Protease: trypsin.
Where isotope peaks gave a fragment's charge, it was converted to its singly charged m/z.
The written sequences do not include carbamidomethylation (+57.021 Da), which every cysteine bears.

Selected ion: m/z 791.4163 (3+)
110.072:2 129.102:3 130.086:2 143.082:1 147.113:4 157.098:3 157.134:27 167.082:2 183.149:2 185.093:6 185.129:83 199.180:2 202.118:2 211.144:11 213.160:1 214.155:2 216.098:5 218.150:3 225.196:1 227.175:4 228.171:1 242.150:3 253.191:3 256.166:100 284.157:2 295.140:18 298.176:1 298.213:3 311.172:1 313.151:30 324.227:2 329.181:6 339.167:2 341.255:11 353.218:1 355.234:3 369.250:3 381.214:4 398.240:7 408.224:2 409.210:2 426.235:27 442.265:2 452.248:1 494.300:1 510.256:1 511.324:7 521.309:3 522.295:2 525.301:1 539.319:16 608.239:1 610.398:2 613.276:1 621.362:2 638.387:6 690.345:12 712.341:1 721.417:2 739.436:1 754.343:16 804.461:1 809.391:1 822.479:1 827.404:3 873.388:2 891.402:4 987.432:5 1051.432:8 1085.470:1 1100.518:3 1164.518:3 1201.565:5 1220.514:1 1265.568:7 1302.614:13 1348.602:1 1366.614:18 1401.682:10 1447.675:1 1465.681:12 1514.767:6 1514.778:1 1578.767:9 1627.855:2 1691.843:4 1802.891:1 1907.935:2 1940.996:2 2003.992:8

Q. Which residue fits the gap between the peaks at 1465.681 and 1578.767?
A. Measured gap 113.086 versus residue mass 113.084: a match to leucine or isoleucine (L/I).

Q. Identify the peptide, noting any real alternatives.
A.
1) IAALPSQLLVTTICHPM(+15.99)EYAK - 99%

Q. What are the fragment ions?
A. 110.07: imm. H, 129.10: y1-18, 130.09: y1-17, 143.08: AA internal, 147.11: y1, 157.10: PS-28 internal, 157.13: a2, 167.08: PS-18 internal, 183.15: LP-28 internal, 185.09: PS internal, 185.13: b2, 199.18: LL-28 internal, 211.14: LP internal, 213.16: LV internal, 214.16: QL-28 internal, 216.10: SQ internal, 218.15: y2, 227.18: LL internal, 228.17: a3, 242.15: QL internal, 256.17: b3, 295.14: PSQ-18 internal, 298.18: LPS internal, 311.17: SQL-18 internal, 313.15: PSQ internal, 329.18: SQL internal, 341.26: a4, 353.22: AALP internal, 355.23: QLL internal, 369.25: b4, 381.21: y3, 426.24: LPSQ internal, 442.27: SQLL internal, 510.26: y4, 539.32: PSQLL internal, 608.24: PM(+15.99)EYA internal, 638.39: PSQLLV internal, 690.35: y6-64, 754.34: y6, 827.40: y7-64, 873.39: y7-18, 891.40: y7, 987.43: y8-64, 1051.43: y8, 1100.52: y9-64, 1164.52: y9, 1201.57: y10-64, 1265.57: y10, 1302.61: y11-64, 1348.60: y11-18, 1366.61: y11, 1401.68: y12-64, 1447.68: y12-18, 1465.68: y12, 1514.77: y13-64, 1578.77: y13, 1627.86: y14-64, 1691.84: y14, 1802.89: y15-17, 2003.99: y17

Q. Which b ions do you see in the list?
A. b2, b3 and b4.

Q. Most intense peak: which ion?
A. The peak at m/z 256.166 comes from b3, that is, the first 3 residues (IAA), charge 1+.

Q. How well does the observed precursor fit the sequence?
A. Computed m/z 791.4166, giving -0.4 ppm error.